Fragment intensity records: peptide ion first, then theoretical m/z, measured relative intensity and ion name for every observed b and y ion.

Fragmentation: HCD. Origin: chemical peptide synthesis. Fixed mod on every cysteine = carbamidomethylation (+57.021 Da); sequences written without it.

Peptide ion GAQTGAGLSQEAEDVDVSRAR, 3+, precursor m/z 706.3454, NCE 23
{129.07, 10} b2+
{257.12, 16} b3+
{294.68, 1} y5++
{358.17, 20} b4+
{401.73, 2} y7++
{415.19, 5} b5+
{459.24, 1} y8++
{486.23, 8} b6+
{523.76, 1} y9++
{543.25, 1} b7+
{559.28, 2} y10++
{588.36, 3} y5+
{623.80, 4} y11++
{656.34, 3} b8+
{687.83, 7} y12++
{731.35, 45} y13++
{743.37, 1} b9+
{787.89, 16} y14++
{802.45, 3} y7+
{816.40, 87} y15++
{851.92, 42} y16++
{871.43, 3} b10+
{880.43, 100} y17++
{930.96, 94} y18++
{994.99, 4} y19++

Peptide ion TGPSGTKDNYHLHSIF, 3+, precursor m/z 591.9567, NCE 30
{159.08, 47} b2+
{166.09, 100} y1+
{256.13, 9} b3+
{279.17, 35} y2+
{315.17, 4} b7++
{343.16, 11} b4+
{400.18, 5} b5+
{458.74, 4} y7++
{501.23, 9} b6+
{503.26, 28} y4+
{515.76, 9} y8++
{579.76, 13} b11++
{616.35, 8} y5+
{629.33, 13} b7+
{636.30, 12} b12++
{637.32, 13} y10++
{687.84, 7} y11++
{704.83, 35} b13++
{716.35, 24} y12++
{744.35, 10} b8+
{748.35, 56} b14++
{753.40, 14} y6+
{759.87, 44} y13++
{804.89, 9} b15++
{808.40, 34} y14++
{836.91, 20} y15++
{858.40, 6} b9+
{916.47, 5} y7+
{1021.46, 6} b10+
{1145.54, 7} y9+
{1271.60, 9} b12+

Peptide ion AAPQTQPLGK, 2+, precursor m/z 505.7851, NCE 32
{143.08, 4} b2+
{147.11, 2} y1+
{204.13, 9} y2+
{240.13, 1} b3+
{317.22, 1} y3+
{386.22, 1} y7++
{414.27, 17} y4+
{434.75, 100} y8++
{470.27, 1} y9++
{542.33, 2} y5+
{643.38, 22} y6+
{771.44, 10} y7+
{807.44, 1} b8+
{868.49, 11} y8+

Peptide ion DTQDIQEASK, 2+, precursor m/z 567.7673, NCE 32
{147.11, 12} y1+
{217.08, 26} b2+
{234.14, 23} y2+
{281.65, 1} y5++
{305.18, 27} y3+
{338.19, 3} y6++
{345.14, 8} b3+
{434.22, 33} y4+
{459.73, 7} y8++
{460.17, 20} b4+
{510.25, 3} y9++
{562.28, 48} y5+
{573.25, 4} b5+
{675.37, 43} y6+
{790.39, 100} y7+
{830.35, 1} b7+
{918.45, 41} y8+
{1019.50, 1} y9+

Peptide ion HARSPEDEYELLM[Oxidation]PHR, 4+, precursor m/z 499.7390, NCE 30
{137.08, 1} y3+++
{156.59, 1} y2++
{175.12, 13} y1+
{205.12, 11} y3++
{209.10, 1} b2+
{226.62, 1} b4++
{265.12, 1} b7+++
{278.64, 7} y4++
{312.18, 4} y2+
{335.18, 5} y5++
{339.67, 2} b6++
{365.20, 1} b3+
{391.72, 2} y6++
{397.18, 9} b7++
{405.51, 1} b10+++
{409.23, 74} y3+
{443.20, 1} b11+++
{452.24, 1} b4+
{456.24, 1} y7++
{461.70, 20} b8++
{529.91, 1} b13+++
{537.77, 1} y8++
{543.24, 26} b9++
{556.27, 23} y4+
{607.76, 100} b10++
{620.30, 1} y15+++
{664.30, 46} b11++
{669.35, 9} y5+
{678.33, 1} b6+
{720.84, 6} b12++
{782.43, 2} y6+
{793.36, 2} b7+
{794.36, 1} b13++
{911.48, 1} y7+
{922.40, 3} b8+
{1085.46, 1} b9+
{1214.51, 3} b10+
{1327.59, 1} b11+

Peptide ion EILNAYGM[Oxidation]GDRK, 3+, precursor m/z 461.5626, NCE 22
{147.11, 1} y1+
{243.13, 5} b2+
{303.21, 3} y2+
{340.16, 7} y6++
{421.69, 20} y7++
{457.21, 41} y8++
{514.23, 100} y9++
{570.78, 76} y10++
{627.32, 2} y11++
{679.32, 4} y6+

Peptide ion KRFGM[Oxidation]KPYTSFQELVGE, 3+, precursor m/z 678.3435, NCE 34
{143.11, 3} b2++
{148.06, 85} y1+
{205.08, 97} y2+
{285.20, 6} b2+
{304.15, 19} y3+
{382.72, 3} b6++
{417.23, 4} y4+
{512.77, 2} b8++
{563.30, 4} b9++
{606.81, 8} b10++
{636.33, 4} b5+
{680.35, 27} b11++
{744.38, 41} b12++
{764.42, 7} b6+
{808.90, 100} b13++
{865.44, 46} b14++
{908.44, 5} y8+
{914.97, 7} b15++

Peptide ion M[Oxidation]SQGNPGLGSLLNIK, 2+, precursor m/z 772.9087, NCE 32
{147.11, 7} y1+
{235.07, 12} b2+
{260.20, 6} y2+
{363.13, 19} b3+
{374.24, 14} y3+
{420.15, 9} b4+
{487.32, 12} y4+
{506.31, 11} y10++
{534.20, 16} b5+
{563.33, 1} y11++
{600.41, 6} y5+
{631.25, 1} b6+
{655.88, 1} y13++
{687.44, 6} y6+
{688.27, 1} b7+
{744.46, 29} y7+
{801.36, 3} b8+
{857.55, 7} y8+
{858.38, 1} b9+
{914.57, 11} y9+
{945.41, 1} b10+
{1011.62, 100} y10+
{1058.49, 1} b11+
{1125.66, 7} y11+
{1171.58, 1} b12+
{1182.68, 17} y12+
{1285.62, 1} b13+
{1310.74, 2} y13+
{1397.77, 2} y14+